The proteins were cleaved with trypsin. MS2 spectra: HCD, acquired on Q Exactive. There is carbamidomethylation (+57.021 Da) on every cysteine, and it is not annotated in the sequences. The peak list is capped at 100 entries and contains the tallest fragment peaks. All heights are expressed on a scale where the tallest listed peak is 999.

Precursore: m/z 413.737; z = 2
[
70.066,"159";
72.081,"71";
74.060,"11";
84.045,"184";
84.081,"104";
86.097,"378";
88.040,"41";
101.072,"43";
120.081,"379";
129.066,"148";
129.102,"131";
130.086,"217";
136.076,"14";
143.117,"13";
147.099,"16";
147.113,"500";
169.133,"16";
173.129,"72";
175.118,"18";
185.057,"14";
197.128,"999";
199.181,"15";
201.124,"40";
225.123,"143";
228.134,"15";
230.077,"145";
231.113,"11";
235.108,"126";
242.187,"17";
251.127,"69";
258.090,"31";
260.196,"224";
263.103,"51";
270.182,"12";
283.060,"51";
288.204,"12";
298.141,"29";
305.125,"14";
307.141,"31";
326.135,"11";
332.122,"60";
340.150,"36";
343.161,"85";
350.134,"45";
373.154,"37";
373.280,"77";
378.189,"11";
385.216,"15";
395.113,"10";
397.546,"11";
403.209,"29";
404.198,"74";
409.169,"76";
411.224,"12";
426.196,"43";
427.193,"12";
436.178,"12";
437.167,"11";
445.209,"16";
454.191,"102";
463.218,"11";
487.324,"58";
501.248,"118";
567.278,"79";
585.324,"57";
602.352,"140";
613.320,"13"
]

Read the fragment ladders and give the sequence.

The precursor is at m/z 413.737, its charge is 2+, and its neutral mass is 825.459 Da.

y ions read from the C-terminal end; the starting point is water plus a proton (19.018):
y1 147.113: +128.095 = K
y2 260.196: +113.083 = L/I
y3 373.280: +113.084 = L/I
y4 487.324: +114.044 = N
y5 602.352: +115.028 = D
Remaining mass between the last y ion and MH+: 224.11 = an unresolved gap

b ions read from the N-terminal end; the starting point is a proton (1.007):
b 225.123: +224.116 = an unresolved gap
b 340.150: +115.027 = D
b 454.191: +114.041 = N
b 567.278: +113.087 = L/I
The whole peptide (MH+ - H2O) lies 241.18 above the last b ion, matching a gap that could be K + L/I

Result: <gap 224.116>DNLLK, incomplete where a mass is shown. Any L could be I.

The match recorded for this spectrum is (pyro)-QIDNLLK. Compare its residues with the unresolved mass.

- (pyro)-QI: calculated 224.116, observed 224.116
The peptide's calculated mass is 825.460 Da.

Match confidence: confident
What each peak is: 197.13 (a2), 147.11 (y1), 86.10 (immonium L/I), 260.20 (y2), 130.09 (y1-NH3), 84.05 (a1), 230.08 (int(DN)), 225.12 (b2), 602.35 (y5), 129.10 (y1-H2O), 84.08 (immonium K-NH3), 454.19 (b4), 343.16 (int(IDN)), 567.28 (b5), 373.28 (y3), 487.32 (y4), 585.32 (y5-NH3), 101.07 (immonium Q), 426.20 (a4), 88.04 (immonium D), 340.15 (b3), 242.19 (y2-H2O), 228.13 (int(NL)), 436.18 (b4-H2O), 437.17 (b4-NH3)